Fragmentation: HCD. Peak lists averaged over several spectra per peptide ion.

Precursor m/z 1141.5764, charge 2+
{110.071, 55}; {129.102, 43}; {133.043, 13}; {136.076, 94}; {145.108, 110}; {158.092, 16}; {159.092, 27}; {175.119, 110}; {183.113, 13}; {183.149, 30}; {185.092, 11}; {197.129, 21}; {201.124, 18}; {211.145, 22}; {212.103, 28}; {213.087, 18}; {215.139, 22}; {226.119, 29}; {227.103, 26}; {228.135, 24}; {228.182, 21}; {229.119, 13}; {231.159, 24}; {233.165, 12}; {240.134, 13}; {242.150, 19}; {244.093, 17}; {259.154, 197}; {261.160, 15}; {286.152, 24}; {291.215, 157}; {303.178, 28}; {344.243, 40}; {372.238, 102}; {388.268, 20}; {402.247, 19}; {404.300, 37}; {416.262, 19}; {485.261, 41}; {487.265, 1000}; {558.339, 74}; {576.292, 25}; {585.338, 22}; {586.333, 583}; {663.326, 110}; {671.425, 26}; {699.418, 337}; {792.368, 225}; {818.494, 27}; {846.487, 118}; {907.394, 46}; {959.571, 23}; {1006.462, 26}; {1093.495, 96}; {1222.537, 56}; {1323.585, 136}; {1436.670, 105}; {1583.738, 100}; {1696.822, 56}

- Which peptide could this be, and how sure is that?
  (itraq4)-NIDVLFLTESVDESC(cam)IQR (99%)

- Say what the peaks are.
  133.043 imm(C(cam)), 145.108 cleaved tag, 158.092 y1-NH3, 175.119 y1, 197.129 internal LT-H2O, 201.124 internal ID-CO, 215.139 internal LT, 229.119 internal ID, 231.159 a1, 233.165 internal LF-CO, 242.150 internal IQ, 259.154 b1, 261.160 internal LF, 286.152 y2-NH3, 303.178 y2, 344.243 a2, 372.238 b2, 416.262 y3, 487.265 b3, 558.339 a4, 576.292 y4, 586.333 b4, 663.326 y5, 671.425 a5, 699.418 b5, 792.368 y6, 818.494 a6, 846.487 b6, 907.394 y7, 959.571 b7, 1006.462 y8, 1093.495 y9, 1222.537 y10, 1323.585 y11, 1436.670 y12, 1583.738 y13, 1696.822 y14

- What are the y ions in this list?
  y1, y2, y3, y4, y5, y6, y7, y8, y9, y10, y11, y12, y13 and y14.

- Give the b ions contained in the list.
  b1, b2, b3, b4, b5, b6 and b7.